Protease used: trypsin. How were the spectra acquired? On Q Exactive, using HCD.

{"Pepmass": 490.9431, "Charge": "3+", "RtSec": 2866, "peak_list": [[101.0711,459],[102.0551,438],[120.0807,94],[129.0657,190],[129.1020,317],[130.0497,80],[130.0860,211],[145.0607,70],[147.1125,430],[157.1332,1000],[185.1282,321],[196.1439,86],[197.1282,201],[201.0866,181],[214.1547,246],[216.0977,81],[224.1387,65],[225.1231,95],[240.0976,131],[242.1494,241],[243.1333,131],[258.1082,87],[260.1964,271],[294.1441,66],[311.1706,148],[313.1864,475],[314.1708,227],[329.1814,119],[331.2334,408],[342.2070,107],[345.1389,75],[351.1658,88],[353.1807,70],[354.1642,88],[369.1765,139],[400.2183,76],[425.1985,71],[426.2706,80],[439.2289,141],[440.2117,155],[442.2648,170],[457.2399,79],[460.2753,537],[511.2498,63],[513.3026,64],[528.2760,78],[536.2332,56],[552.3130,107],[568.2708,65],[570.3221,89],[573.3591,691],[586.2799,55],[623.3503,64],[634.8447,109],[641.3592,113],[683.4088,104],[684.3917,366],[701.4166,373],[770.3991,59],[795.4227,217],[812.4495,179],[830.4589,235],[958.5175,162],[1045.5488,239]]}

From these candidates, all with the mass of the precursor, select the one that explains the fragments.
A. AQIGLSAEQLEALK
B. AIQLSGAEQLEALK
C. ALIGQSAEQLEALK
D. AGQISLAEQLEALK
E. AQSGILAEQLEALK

Option B. Matched b and y ions: 11 for A, 16 for B, 11 for C, 12 for D and 11 for E.

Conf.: 0.99
Annotated peaks:
- immonium Q, 101.0711
- immonium E, 102.0551
- internal GA, 129.0657
- y1-H2O, 129.1020
- y1-NH3, 130.0860
- internal SG, 145.0607
- y1, 147.1125
- a2, 157.1332
- b2, 185.1282
- internal AE, 201.0866
- internal IQ-CO, 214.1547
- internal SGA, 216.0977
- internal LE-H2O, 225.1231
- internal EQ-H2O, 240.0976
- internal IQ, 242.1494
- internal LE, 243.1333
- internal EQ, 258.1082
- y2, 260.1964
- internal QLS-H2O, 311.1706
- b3, 313.1864
- internal LEA, 314.1708
- internal QLS, 329.1814
- y3, 331.2334
- y6-H2O 2+, 342.2070
- internal SGAE, 345.1389
- b4, 426.2706
- y4-H2O, 442.2648
- y4, 460.2753
- b5, 513.3026
- b6-H2O, 552.3130
- b6, 570.3221
- y5, 573.3591
- b7-H2O, 623.3503
- y12-H2O 2+, 634.8447
- b7, 641.3592
- y6-H2O, 683.4088
- y6-NH3, 684.3917
- y6, 701.4166
- b8, 770.3991
- y7-H2O, 812.4495
- y7, 830.4589
- y9, 958.5175
- y10, 1045.5488